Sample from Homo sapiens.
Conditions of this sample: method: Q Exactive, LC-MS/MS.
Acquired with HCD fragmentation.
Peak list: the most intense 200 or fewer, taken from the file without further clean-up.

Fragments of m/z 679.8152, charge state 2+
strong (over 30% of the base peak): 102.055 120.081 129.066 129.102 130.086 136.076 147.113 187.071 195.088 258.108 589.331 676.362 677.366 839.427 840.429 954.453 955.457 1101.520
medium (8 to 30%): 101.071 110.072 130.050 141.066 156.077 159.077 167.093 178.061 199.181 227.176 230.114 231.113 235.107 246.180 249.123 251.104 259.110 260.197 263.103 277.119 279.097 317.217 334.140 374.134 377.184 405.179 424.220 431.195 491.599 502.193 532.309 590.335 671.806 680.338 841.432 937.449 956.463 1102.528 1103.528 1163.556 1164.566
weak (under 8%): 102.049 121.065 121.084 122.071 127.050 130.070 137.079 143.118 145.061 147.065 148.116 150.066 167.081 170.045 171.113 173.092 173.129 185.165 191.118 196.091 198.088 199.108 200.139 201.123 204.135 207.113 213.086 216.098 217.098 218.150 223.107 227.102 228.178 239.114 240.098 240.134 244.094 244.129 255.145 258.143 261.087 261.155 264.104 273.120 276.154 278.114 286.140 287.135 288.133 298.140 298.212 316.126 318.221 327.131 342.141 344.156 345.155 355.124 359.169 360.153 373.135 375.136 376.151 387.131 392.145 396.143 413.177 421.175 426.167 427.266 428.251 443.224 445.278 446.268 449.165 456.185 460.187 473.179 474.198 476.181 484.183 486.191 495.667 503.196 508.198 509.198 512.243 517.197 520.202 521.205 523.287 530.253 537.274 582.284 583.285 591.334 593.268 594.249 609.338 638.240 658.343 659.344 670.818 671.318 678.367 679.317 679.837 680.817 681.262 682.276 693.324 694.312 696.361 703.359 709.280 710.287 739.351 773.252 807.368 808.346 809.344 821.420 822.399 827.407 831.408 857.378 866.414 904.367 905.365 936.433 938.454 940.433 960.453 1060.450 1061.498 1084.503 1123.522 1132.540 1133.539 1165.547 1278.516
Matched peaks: 147.113 (y1 +K), 246.180 (y2 +V), 317.217 (y3 +A), 445.278 (y4 +Q), 532.309 (y5 +S), 589.331 (y6 +G), 676.362 (y7 +S), 839.427 (y8 +Y), 954.453 (y9 +D), 1101.520 (y10 +F), 129.066 (b2 +AG), 258.108 (b3 +E), 405.179 (b4 +F), 520.202 (b5 +D), 129.102 (y1-H2O), 130.086 (y1-NH3), 427.266 (y4-H2O), 428.251 (y4-NH3), 821.420 (y8-H2O), 822.399 (y8-NH3), 936.433 (y9-H2O), 1084.503 (y10-NH3), 240.098 (b3-H2O), 502.193 (b5-H2O), 101.071 (a2), 230.114 (a3), 377.184 (a4), 127.050 (SG-H2O internal), 143.118 (AV-CO internal), 145.061 (SG internal), 159.077 (GE-CO internal), 171.113 (AV internal), 187.071 (GE internal), 198.088 (SQ-H2O internal), 216.098 (SQ internal), 223.107 (YS-CO internal), 235.107 (FD-CO internal), 249.123 (EF-CO internal), 251.104 (YS internal), 259.110 (EF-H2O internal), 263.103 (FD internal), 273.120 (GSQ internal), 277.119 (EF internal), 279.097 (DY internal), 287.135 (SQA internal), 334.140 (GEF internal), 344.156 (GSQA internal), 360.153 (SGSQ internal), 374.134 (EFD-H2O internal), 392.145 (EFD internal), 426.167 (FDY internal), 449.165 (GEFD internal), 102.055 (E immonium), 120.081 (F immonium), 136.076 (Y immonium), 121.084 (F immonium 13C), 130.070 (b2 13C), 137.079 (Y immonium 13C), 148.116 (y1 13C), 264.104 (FD internal 13C), 318.221 (y3 13C), 375.136 (EFD-H2O internal 13C), 503.196 (b5-H2O 13C), 521.205 (b5 13C), 590.335 (y6 13C), 591.334 (y6 13C2), 677.366 (y7 13C), 678.367 (y7 13C2), 840.429 (y8 13C), 841.432 (y8 13C2), 955.457 (y9 13C), 956.463 (y9 13C2), 1102.528 (y10 13C), 1103.528 (y10 13C2)
Best match: AGEFDYSGSQAVK
Confidence: firm, 99%
Close rivals: none
Modifications: none
Formula: C59H87N15O22
Calculated mass: 1357.6150 Da
Matched intensity: 67%
Protein: Carbamoyl-phosphate synthase [ammonia], mitochondrial (CPS1, P31327)
Neutral mass: 1357.616 Da
Order not fixed by the main ion series: A1-G2